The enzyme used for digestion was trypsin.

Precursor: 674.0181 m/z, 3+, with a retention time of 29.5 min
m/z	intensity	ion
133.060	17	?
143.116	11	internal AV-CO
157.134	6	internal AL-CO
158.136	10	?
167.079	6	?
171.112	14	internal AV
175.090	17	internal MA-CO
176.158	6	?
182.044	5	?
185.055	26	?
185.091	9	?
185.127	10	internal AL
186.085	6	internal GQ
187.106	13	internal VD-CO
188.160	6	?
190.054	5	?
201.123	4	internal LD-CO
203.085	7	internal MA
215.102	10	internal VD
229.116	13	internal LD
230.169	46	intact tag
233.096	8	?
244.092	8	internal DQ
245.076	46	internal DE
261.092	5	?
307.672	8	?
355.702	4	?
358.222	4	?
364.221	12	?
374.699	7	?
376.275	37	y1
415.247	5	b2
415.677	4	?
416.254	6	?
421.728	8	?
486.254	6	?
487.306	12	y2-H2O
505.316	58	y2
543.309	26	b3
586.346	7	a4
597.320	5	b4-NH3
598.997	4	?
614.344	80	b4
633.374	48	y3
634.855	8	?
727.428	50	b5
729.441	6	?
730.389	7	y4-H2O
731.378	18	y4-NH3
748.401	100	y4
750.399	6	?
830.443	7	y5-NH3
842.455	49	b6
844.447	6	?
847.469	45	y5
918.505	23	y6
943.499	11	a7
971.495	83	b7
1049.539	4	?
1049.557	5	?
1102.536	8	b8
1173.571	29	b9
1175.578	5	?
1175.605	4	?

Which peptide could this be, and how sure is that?
(+229.16)-QGQALDEMAVDQEK(+229.16)
Probability correct: 99%